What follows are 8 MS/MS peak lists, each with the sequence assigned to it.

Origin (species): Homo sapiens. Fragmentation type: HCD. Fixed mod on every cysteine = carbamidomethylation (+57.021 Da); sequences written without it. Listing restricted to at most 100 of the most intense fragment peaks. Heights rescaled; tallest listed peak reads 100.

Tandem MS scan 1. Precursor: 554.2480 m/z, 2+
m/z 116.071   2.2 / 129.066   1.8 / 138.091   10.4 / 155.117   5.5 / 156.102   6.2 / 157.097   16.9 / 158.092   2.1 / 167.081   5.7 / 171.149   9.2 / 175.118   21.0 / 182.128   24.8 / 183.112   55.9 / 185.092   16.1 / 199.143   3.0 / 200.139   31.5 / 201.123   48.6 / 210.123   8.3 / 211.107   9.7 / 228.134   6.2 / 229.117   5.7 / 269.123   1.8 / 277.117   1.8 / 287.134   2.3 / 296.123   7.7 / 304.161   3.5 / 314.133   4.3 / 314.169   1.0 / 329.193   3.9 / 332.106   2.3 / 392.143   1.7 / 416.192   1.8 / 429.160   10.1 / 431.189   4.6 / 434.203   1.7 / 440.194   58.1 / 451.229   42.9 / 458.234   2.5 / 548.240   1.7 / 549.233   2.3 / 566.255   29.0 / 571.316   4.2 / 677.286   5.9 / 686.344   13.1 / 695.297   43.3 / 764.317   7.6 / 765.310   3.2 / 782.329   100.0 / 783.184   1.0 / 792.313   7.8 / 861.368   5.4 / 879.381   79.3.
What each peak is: internal-PS-CO at 157.097, y1-NH3 at 158.092, internal-PS-H2O at 167.081, y1 at 175.118, internal-PS at 185.092, a2 at 201.123, b2-H2O at 211.107, b2 at 229.117, internal-FE at 277.117, y2-NH3 at 287.134, internal-PSE-H2O at 296.123, y2 at 304.161, internal-PSE at 314.133, internal-SED at 332.106, internal-EDF at 392.143, internal-PSED at 429.160, y7-H2O²⁺ at 431.189, y3-NH3 at 434.203, y7²⁺ at 440.194, y3 at 451.229, y4-H2O at 548.240, y4-NH3 at 549.233, y4 at 566.255, y5-H2O at 677.286, y5 at 695.297, y6-H2O at 764.317, y6 at 782.329, y7-H2O at 861.368, y7 at 879.381
Proposed peptide: Q(deam)VPSEDFER (high)
Modified residues: deamidation on Q1; Formula: C47H70N12O19; Monoisotopic mass: 1106.4880 Da; Error: -5.9 ppm; Protein: Coxsackievirus and adenovirus receptor (CXADR, P78310); Organism: Homo sapiens; Order taken from the database: Q1-V2

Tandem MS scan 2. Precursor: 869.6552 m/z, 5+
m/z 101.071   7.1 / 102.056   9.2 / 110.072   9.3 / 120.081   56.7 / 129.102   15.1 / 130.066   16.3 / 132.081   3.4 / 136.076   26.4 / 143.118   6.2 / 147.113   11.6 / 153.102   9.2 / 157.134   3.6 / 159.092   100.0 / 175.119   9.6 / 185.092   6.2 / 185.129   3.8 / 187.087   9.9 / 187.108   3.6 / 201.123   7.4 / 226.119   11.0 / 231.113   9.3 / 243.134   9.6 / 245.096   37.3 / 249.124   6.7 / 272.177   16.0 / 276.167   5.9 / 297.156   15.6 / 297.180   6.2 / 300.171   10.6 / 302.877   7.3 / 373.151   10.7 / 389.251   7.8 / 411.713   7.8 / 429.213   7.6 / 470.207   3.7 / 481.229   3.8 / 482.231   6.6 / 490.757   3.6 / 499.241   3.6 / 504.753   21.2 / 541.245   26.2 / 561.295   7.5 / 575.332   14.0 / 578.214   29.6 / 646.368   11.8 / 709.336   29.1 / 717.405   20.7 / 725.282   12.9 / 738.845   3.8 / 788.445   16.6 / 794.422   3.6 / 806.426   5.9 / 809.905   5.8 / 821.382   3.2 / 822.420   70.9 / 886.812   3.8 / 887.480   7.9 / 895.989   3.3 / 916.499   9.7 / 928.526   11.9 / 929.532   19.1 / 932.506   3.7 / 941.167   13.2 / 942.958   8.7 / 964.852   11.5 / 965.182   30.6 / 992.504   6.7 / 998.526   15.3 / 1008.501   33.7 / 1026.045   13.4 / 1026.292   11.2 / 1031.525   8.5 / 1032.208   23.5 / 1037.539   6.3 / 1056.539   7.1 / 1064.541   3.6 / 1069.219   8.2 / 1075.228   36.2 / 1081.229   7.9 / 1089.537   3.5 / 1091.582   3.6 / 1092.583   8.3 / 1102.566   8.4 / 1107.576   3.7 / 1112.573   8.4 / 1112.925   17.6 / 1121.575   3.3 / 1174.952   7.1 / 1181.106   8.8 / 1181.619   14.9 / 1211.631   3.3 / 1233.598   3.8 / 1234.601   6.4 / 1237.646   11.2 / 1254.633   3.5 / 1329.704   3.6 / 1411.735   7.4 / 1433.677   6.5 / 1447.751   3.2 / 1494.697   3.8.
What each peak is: imm(Q) at 101.071, imm(E) at 102.056, imm(H) at 110.072, imm(Y) at 136.076, internal-AL-CO at 157.134, imm(W) at 159.092, y1 at 175.119, internal-AL at 185.129, internal-PQ at 226.119, internal-IE at 243.134, b2 at 245.096, internal-LW-CO at 272.177, y2 at 276.167, internal-PQA at 297.156, internal-LW at 300.171, y3 at 389.251, internal-WIE at 429.213, b4 at 470.207, b5 at 541.245, y4 at 575.332, y5 at 646.368, b7 at 709.336, y6 at 717.405, y7 at 788.445, a8 at 794.422, y15²⁺ at 809.905, b8 at 822.420, y24³⁺ at 886.812, y8 at 916.499, y25³⁺ at 941.167, y17²⁺ at 942.958, y26³⁺ at 964.852, y26³⁺+i at 965.182, y27³⁺ at 998.526, b9 at 1008.501, y9 at 1031.525, y28³⁺ at 1032.208, y29³⁺ at 1075.228, y10 at 1102.566, y20²⁺ at 1112.573, y30³⁺ at 1112.925, b10 at 1121.575, y31³⁺ at 1174.952, y21²⁺ at 1181.106, y11 at 1233.598, y22²⁺ at 1237.646, y24²⁺ at 1329.704, y13 at 1433.677, b26-NH3²⁺ at 1447.751
Proposed peptide: PM(ox)PQAPALWIETTAYALLHLLLHEGKAEMADQAAAWLTR (very high)
Modified residues: oxidation on M2; Formula: C198H307N51O55S2; Monoisotopic mass: 4343.2235 Da; Error: +3.7 ppm; Protein: Complement C4-B (C4B, P0C0L5); Organism: Homo sapiens; Order taken from the database: P1-M2, P3-Q4, P6-A7, A16-L17, H23-E24, G25-K26, A27-E28

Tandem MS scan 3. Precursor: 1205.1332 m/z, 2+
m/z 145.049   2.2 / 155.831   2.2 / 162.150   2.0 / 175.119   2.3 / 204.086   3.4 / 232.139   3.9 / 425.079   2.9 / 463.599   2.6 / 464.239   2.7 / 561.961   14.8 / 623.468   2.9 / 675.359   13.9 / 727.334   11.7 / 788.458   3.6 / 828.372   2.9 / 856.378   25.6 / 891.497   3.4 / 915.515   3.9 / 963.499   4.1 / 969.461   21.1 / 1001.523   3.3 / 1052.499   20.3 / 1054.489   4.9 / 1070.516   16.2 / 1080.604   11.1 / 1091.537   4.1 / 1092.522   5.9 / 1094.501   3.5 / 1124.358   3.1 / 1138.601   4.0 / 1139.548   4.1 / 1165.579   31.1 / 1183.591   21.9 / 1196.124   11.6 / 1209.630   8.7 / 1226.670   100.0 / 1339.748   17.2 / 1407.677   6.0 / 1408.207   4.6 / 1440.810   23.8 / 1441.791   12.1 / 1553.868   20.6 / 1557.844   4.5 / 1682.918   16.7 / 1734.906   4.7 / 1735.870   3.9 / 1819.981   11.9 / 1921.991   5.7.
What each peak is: y1 at 175.119, y2 at 232.139, y6 at 675.359, b7 at 727.334, b8 at 856.378, b9 at 969.461, b10-H2O at 1052.499, b10 at 1070.516, b11-H2O at 1165.579, b11 at 1183.591, precursor-H2O²⁺ at 1196.124, y11-NH3 at 1209.630, y11 at 1226.670, y12 at 1339.748, y13 at 1440.810, y14 at 1553.868, y15 at 1682.918, b16 at 1734.906, y16 at 1819.981
Proposed peptide: ASTQTTHELTIPNNLIGCIIGR (high)
Modified residues: only the fixed ones; Formula: C102H173N31O34S; Monoisotopic mass: 2408.2482 Da; Error: +1.5 ppm; Protein: Poly(rC)-binding protein 1 (PCBP1, Q15365); Organism: Homo sapiens; Order taken from the database: A1-T6, P12-I16, G17-I20

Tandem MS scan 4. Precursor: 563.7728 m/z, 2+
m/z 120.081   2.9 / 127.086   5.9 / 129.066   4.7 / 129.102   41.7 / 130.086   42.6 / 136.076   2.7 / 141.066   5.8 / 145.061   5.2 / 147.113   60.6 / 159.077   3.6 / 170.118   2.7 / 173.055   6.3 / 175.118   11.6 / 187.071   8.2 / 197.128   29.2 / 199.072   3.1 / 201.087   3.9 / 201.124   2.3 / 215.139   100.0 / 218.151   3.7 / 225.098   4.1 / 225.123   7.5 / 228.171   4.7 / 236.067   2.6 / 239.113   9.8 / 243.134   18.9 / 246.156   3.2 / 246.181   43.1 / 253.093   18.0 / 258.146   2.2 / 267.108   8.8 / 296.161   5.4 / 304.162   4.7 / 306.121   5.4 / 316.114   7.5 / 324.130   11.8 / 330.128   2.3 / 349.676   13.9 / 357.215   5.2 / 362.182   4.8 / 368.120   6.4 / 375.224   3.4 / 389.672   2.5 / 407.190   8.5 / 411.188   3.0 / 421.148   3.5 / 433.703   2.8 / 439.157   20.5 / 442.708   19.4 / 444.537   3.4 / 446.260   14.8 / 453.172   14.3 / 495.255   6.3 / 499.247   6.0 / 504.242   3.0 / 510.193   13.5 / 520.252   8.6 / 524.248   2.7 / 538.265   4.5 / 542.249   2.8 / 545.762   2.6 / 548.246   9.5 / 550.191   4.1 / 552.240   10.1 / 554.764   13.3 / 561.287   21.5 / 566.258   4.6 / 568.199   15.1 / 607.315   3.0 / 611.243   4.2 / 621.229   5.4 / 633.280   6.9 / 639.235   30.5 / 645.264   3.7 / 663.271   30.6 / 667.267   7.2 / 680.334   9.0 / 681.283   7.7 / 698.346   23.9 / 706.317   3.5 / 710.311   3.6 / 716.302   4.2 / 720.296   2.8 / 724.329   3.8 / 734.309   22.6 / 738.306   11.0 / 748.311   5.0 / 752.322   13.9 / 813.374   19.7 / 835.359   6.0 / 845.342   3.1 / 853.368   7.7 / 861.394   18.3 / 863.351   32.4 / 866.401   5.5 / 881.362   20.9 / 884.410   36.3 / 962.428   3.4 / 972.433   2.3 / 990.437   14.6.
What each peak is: y1-H2O at 129.102, y1-NH3 at 130.086, y1 at 147.113, internal-AD-CO at 159.077, internal-AD at 187.071, internal-AE at 201.087, a2 at 215.139, internal-DH-CO at 225.098, b2-H2O at 225.123, y2-H2O at 228.171, b2 at 243.134, y2 at 246.181, internal-DH at 253.093, b3-H2O at 296.161, internal-DAE at 316.114, internal-ADH at 324.130, y6²⁺ at 349.676, y3-H2O at 357.215, internal-DHD at 368.120, y3 at 375.224, y7²⁺ at 407.190, b4-H2O at 411.188, y8-H2O²⁺ at 433.703, internal-ADHD at 439.157, y8²⁺ at 442.708, y4 at 446.260, internal-HDAE at 453.172, y9²⁺ at 499.247, a5 at 538.265, b5-H2O at 548.246, precursor-H2O²⁺ at 554.764, y5 at 561.287, b5 at 566.258, b6-H2O at 663.271, y6-H2O at 680.334, b6 at 681.283, y6 at 698.346, a7 at 724.329, b7-H2O at 734.309, b7 at 752.322, y7 at 813.374, a8 at 853.368, b8-H2O at 863.351, y8-H2O at 866.401, b8 at 881.362, y8 at 884.410, b9-H2O at 962.428
Proposed peptide: ELADHDAEVK (very high)
Modified residues: none; Formula: C47H75N13O19; Monoisotopic mass: 1125.5302 Da; Error: +0.7 ppm; Protein: Myosin-binding protein C, cardiac-type (MYBPC3, Q14896); Organism: Homo sapiens; Order taken from the database: none

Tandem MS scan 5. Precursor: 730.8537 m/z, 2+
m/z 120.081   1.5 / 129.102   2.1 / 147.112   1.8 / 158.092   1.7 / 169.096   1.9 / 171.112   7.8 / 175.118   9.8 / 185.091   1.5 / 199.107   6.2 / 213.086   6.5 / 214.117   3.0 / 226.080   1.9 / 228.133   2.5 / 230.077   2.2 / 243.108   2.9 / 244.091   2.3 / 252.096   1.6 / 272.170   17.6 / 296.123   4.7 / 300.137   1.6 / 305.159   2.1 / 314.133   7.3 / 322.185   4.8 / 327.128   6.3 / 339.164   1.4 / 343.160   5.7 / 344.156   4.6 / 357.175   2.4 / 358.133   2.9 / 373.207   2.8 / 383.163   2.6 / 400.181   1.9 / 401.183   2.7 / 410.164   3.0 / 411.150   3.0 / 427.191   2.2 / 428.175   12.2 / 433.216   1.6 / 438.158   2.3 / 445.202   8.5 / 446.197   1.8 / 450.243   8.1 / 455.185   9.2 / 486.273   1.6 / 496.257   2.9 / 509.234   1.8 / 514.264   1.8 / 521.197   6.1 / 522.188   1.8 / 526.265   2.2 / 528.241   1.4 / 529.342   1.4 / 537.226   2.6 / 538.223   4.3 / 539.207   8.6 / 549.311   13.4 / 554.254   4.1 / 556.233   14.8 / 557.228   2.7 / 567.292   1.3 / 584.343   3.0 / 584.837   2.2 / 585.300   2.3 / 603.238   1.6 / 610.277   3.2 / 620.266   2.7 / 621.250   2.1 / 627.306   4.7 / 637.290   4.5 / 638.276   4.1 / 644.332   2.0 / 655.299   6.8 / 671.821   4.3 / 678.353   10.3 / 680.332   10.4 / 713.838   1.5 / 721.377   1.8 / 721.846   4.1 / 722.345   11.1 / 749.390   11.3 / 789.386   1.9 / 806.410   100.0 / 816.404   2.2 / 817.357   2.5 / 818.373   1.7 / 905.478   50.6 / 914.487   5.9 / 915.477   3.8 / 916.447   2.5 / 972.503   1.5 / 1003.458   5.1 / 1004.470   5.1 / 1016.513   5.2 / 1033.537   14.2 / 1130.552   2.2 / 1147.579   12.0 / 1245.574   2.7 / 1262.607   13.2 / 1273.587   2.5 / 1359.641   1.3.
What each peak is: imm(F) at 120.081, y1-NH3 at 158.092, a2 at 171.112, y1 at 175.118, internal-PD-CO at 185.091, b2 at 199.107, internal-PD at 213.086, internal-QV at 228.133, internal-DN at 230.077, internal-NQ at 243.108, b3-H2O at 296.123, y2-NH3 at 305.159, b3 at 314.133, y2 at 322.185, internal-PDN at 327.128, internal-EVQ-H2O at 339.164, internal-EVQ at 357.175, internal-DNQ at 358.133, a4 at 400.181, b4-H2O at 410.164, b4-NH3 at 411.150, b4 at 428.175, y3-NH3 at 433.216, y3 at 450.243, internal-PDNQ at 455.185, a5 at 528.241, b5-H2O at 538.223, b5-NH3 at 539.207, y4 at 549.311, internal-PDNQV at 554.254, b5 at 556.233, a6 at 627.306, b6-H2O at 637.290, b6-NH3 at 638.276, b6 at 655.299, y12-NH3²⁺ at 671.821, y5 at 678.353, y12²⁺ at 680.332, precursor-H2O²⁺ at 721.846, precursor-NH3²⁺ at 722.345, y6 at 749.390, y7-NH3 at 789.386, y7 at 806.410, y8 at 905.478, y9-NH3 at 1016.513, y9 at 1033.537, y10-NH3 at 1130.552, y10 at 1147.579, y11-NH3 at 1245.574, y11 at 1262.607
Proposed peptide: TPDNQVGAEVQFR (very high)
Modified residues: none; Formula: C62H97N19O22; Monoisotopic mass: 1459.7056 Da; Error: -8.7 ppm; Protein: Interleukin-12 receptor subunit beta-1 (IL12RB1, P42701); Organism: Homo sapiens; Order taken from the database: none

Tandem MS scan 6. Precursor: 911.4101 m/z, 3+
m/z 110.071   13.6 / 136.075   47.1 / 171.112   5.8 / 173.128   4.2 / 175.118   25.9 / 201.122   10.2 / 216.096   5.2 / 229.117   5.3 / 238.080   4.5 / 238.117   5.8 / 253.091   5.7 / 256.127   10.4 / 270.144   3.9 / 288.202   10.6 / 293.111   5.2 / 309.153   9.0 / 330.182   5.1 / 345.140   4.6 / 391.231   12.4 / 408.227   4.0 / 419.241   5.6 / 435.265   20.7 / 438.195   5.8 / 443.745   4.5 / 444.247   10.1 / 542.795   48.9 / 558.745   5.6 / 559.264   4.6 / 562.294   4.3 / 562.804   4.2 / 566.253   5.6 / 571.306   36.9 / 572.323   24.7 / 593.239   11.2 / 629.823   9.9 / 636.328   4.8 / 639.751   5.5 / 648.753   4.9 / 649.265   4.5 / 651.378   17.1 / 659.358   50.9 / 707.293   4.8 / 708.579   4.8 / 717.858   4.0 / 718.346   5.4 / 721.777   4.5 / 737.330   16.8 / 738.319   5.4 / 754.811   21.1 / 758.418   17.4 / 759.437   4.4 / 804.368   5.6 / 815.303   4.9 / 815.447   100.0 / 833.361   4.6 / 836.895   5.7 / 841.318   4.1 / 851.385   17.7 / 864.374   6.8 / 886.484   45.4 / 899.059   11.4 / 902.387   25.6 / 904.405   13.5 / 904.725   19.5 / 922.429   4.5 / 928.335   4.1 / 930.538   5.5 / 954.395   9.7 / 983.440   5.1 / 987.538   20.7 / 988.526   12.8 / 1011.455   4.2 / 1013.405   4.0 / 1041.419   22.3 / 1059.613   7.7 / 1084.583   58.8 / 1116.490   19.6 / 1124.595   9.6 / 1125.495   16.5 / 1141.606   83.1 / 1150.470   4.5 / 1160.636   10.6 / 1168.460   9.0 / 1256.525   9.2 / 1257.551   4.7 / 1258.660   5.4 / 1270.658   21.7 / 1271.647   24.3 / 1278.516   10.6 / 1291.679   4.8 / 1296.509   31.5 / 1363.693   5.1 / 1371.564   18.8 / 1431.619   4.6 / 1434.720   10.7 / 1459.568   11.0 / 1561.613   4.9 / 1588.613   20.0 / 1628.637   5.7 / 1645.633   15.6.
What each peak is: imm(H) at 110.071, imm(Y) at 136.075, y1 at 175.118, internal-GPT-H2O at 238.117, internal-GPT at 256.127, internal-PTA at 270.144, y2 at 288.202, internal-YE at 293.111, y5²⁺ at 330.182, y7²⁺ at 408.227, y3 at 435.265, y8²⁺ at 443.745, y10²⁺ at 542.795, y11-H2O²⁺ at 562.294, y11²⁺ at 571.306, y4 at 572.323, y5 at 659.358, y6 at 758.418, y7 at 815.447, y8 at 886.484, y9 at 987.538, y10 at 1084.583, y11 at 1141.606, y12 at 1270.658
Proposed peptide: SSDRYECSWQYEGPTAGVSHFLR (very high)
Modified residues: only the fixed ones; Formula: C119H170N34O39S; Monoisotopic mass: 2731.2085 Da; Error: -0.0 ppm; Protein: Interleukin-12 receptor subunit beta-1 (IL12RB1, P42701); Organism: Homo sapiens; Order taken from the database: S1-Y11

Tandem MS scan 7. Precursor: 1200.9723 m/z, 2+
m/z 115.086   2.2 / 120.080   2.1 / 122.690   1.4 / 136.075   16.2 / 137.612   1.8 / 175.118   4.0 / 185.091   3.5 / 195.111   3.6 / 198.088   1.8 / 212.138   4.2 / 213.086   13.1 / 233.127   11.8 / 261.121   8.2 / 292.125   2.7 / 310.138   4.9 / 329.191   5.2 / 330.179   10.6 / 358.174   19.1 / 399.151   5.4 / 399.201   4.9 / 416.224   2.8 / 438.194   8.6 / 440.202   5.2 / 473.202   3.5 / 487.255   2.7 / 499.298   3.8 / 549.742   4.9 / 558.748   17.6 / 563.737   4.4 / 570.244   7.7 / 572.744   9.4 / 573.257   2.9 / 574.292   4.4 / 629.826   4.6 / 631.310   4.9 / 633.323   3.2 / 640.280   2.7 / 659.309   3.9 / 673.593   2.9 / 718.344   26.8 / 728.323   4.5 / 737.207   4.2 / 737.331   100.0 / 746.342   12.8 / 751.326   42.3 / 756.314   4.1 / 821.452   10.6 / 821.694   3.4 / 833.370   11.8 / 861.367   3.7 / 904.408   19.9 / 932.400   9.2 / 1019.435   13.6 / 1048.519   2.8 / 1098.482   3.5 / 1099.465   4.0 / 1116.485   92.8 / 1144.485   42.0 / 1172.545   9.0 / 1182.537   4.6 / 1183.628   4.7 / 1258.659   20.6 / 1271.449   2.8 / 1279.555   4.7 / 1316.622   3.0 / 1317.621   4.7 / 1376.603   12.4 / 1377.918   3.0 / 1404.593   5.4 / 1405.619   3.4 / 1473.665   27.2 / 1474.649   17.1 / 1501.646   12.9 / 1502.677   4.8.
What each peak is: imm(F) at 120.080, imm(Y) at 136.075, y1 at 175.118, internal-DP-CO at 185.091, internal-PP at 195.111, internal-DP at 213.086, internal-PY-CO at 233.127, internal-PY at 261.121, internal-DPP at 310.138, y3 at 329.191, internal-PPY at 358.174, internal-PDAD at 399.151, y4-NH3 at 399.201, y4 at 416.224, internal-QDPP at 438.194, internal-DPPY at 473.202, y5 at 487.255, y12-H2O²⁺ at 549.742, y12²⁺ at 558.748, y6 at 574.292, y7 at 631.310, y13²⁺ at 640.280, y8 at 718.344, y15-H2O²⁺ at 728.323, y15²⁺ at 737.331, y9 at 833.370, y10 at 904.408, y18²⁺ at 932.400, y11 at 1019.435, y12-H2O at 1098.482, y12-NH3 at 1099.465, y12 at 1116.485, y13 at 1279.555, y14 at 1376.603, y15 at 1473.665
Proposed peptide: SECCFQDPPYPDADSGSASGPR isolated at M+1 (high)
Modified residues: only the fixed ones; Formula: C98H142N28O39S2; Monoisotopic mass: 2398.9430 Da; Protein: Interleukin-12 receptor subunit beta-1 (IL12RB1, P42701); Organism: Homo sapiens; Order taken from the database: S1-C4, F5-D7, G20-P21

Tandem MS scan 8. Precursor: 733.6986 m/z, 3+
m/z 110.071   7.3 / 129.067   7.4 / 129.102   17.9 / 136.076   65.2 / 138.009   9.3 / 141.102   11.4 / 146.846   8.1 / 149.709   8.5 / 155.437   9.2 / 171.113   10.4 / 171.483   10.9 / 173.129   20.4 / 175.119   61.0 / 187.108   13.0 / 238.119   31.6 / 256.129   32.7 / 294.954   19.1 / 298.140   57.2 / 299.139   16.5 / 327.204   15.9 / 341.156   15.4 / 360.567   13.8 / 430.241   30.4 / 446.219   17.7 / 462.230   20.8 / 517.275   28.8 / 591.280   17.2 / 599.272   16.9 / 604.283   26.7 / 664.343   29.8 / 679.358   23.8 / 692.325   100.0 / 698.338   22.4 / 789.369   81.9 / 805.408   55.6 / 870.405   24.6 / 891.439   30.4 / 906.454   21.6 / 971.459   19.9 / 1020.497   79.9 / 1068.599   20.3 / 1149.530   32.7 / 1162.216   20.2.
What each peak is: imm(H) at 110.071, y1 at 175.119, y4 at 462.230, y5 at 591.280, y6 at 692.325, y7 at 805.408, y8 at 906.454, y9 at 1020.497, y10 at 1149.530
Proposed peptide: (ac)-AQHSLRDSLENTLTESEAR (high)
Modified residues: acetylation on the N-terminus; Formula: C89H147N29O36; Monoisotopic mass: 2198.0564 Da; Error: +8.0 ppm; Protein: Keratin, type I cuticular Ha2 (KRT32, Q14532); Organism: Homo sapiens; Order taken from the database: A1-L9, S16-A18